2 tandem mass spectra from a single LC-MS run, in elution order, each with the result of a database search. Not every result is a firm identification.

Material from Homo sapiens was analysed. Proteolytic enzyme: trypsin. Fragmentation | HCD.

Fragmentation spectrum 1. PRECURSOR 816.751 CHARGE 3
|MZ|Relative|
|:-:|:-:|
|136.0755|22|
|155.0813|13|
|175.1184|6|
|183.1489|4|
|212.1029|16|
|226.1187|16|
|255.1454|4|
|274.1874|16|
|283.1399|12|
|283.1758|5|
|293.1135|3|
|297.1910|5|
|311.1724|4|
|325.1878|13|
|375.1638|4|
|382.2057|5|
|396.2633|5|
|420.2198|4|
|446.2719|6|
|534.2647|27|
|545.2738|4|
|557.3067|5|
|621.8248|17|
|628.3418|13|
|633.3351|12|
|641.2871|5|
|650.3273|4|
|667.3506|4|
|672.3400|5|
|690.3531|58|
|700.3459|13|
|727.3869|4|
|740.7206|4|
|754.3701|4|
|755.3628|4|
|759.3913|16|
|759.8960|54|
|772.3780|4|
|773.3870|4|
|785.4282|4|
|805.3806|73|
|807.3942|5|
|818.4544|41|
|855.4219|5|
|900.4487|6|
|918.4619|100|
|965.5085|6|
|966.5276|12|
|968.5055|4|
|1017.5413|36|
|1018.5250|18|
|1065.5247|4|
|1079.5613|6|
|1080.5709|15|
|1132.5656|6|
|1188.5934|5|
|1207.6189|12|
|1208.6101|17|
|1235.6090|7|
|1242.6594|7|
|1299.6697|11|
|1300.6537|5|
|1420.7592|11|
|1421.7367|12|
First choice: LGNTN[Deamidated]ASITLYGPGAVIDGVNSASR
Certainty: 45%
Alternatives: LGN[Deamidated]TNASITLYGPGAVIDGVNSASR [40%]
The peaks do not settle the modification site.
Taxon: Homo sapiens
Identified fragments, assuming the first: 918.4619 = y9 | 805.3806 = y8 | 690.3531 = y7 | 1017.5413 = y10 | 534.2647 = y5 | 136.0755 = immonium Y | 621.8248 = y13^2 | 212.1029 = internal GPG | 226.1187 = internal PGA | 155.0813 = internal GP | 325.1878 = internal PGAV | 633.3351 = y6 | 283.1399 = internal GPGA | 1299.6697 = y14 | 1242.6594 = y13 | 1132.5656 = b11-NH3 | 900.4487 = y9-H2O | 175.1184 = y1 | 965.5085 = y20-H2O^2 | 672.3400 = y7-H2O | 1188.5934 = b12-H2O | 855.4219 = b9-H2O | 641.2871 = b7-H2O | 968.5055 = b10-H2O | 754.3701 = b8-H2O | 772.3780 = b8 | 650.3273 = y14^2 | 755.3628 = b8-NH3 | 375.1638 = internal YGPG | 420.2198 = y4

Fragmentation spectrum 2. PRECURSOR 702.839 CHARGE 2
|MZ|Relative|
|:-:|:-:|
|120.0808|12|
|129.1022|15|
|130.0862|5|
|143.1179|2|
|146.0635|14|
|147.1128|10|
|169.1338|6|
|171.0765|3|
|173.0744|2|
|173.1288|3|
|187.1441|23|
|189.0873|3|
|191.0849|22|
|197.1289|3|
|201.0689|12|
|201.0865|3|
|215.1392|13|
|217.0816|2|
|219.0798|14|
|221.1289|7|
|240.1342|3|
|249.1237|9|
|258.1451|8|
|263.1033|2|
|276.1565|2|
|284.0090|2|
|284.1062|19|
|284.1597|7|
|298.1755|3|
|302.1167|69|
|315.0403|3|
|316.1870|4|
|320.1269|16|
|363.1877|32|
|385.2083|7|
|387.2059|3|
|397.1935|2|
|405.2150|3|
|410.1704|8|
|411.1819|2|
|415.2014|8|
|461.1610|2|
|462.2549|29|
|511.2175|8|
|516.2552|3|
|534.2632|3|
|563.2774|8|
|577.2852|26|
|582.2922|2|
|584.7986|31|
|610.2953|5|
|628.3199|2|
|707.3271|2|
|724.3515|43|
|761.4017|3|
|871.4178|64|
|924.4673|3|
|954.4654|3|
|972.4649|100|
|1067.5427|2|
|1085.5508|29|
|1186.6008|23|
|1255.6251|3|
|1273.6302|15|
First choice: MSTLTFFN[Deamidated]VSEK
Certainty: 99%
Alternatives: none in contention
Modifications: deamidation on N8
Taxon: Homo sapiens
Identified fragments: 972.4649 = y8 | 302.1167 = b3-H2O | 871.4178 = y7 | 724.3515 = y6 | 363.1877 = y3 | 584.7986 = y10-H2O^2 | 1085.5508 = y9 | 462.2549 = y4 | 577.2852 = y5 | 1186.6008 = y10 | 187.1441 = internal TL-CO | 191.0849 = a2 | 320.1269 = b3 | 1273.6302 = y11 | 129.1022 = y1-H2O | 219.0798 = b2 | 215.1392 = internal TL | 201.0689 = b2-H2O | 120.0808 = immonium F | 147.1128 = y1 | 249.1237 = internal TF | 415.2014 = b4-H2O | 258.1451 = y2-H2O | 410.1704 = internal FFN[Deamidated] | 511.2175 = internal TFFN[Deamidated] | 221.1289 = internal TF-CO | 130.0862 = y1-NH3 | 316.1870 = internal TLT | 171.0765 = internal ST-H2O | 298.1755 = internal TLT-H2O | 189.0873 = internal ST | 197.1289 = internal TL-H2O | 516.2552 = b5-H2O | 954.4654 = y8-H2O | 534.2632 = b5 | 1255.6251 = y11-H2O | 1067.5427 = y9-H2O | 628.3199 = y11-H2O^2 | 217.0816 = internal SE | 276.1565 = y2 | 263.1033 = internal FN[Deamidated] | 707.3271 = y6-NH3